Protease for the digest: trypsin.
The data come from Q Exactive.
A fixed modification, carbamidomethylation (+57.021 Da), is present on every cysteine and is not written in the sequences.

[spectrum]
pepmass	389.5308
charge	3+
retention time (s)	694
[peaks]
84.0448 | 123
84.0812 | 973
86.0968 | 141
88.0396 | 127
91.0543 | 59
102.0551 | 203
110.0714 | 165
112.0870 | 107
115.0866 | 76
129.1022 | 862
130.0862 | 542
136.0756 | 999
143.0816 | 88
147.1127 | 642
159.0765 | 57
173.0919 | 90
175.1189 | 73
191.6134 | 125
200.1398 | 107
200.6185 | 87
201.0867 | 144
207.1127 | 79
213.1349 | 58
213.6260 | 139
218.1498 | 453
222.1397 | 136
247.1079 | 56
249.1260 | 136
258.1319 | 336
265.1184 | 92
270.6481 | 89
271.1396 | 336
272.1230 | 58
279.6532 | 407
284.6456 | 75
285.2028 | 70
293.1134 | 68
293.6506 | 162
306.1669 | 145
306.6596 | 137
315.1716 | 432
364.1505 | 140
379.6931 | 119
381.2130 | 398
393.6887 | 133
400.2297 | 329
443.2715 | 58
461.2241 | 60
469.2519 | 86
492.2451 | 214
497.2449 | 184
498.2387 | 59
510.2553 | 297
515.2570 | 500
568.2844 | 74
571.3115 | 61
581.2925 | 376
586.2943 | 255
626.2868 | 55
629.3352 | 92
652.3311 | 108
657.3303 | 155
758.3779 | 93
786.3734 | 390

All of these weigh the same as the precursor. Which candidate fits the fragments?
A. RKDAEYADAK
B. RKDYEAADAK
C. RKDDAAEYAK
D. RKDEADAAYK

Choice C (RKDDAAEYAK). Count of matched b and y ions: 5 for A, 5 for B, 16 for C and 7 for D.

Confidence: 0.99
Peak labels: 84.0448 (immonium E-H2O), 84.0812 (immonium K-NH3), 88.0396 (immonium D), 102.0551 (immonium E), 112.0870 (immonium R-NH3), 115.0866 (int(AA-CO)), 129.1022 (y1-H2O), 130.0862 (y1-NH3), 136.0756 (immonium Y), 143.0816 (int(AA)), 147.1127 (y1), 173.0919 (int(AE-CO)), 191.6134 (b3-H2O++), 200.1398 (y2-H2O), 200.6185 (b3++), 201.0867 (int(AE)), 218.1498 (y2), 249.1260 (b4-H2O++), 258.1319 (b4++), 265.1184 (int(EY-CO)), 272.1230 (int(AAE)), 284.6456 (b5-H2O++), 285.2028 (b2), 293.1134 (int(EY)), 293.6506 (b5++), 364.1505 (int(AEY)), 381.2130 (y3), 393.6887 (b7++), 400.2297 (b3), 492.2451 (y4-H2O), 497.2449 (b4-H2O), 510.2553 (y4), 515.2570 (b4), 568.2844 (b5-H2O), 581.2925 (y5), 586.2943 (b5), 629.3352 (a6), 652.3311 (y6), 657.3303 (b6), 758.3779 (a7), 786.3734 (b7)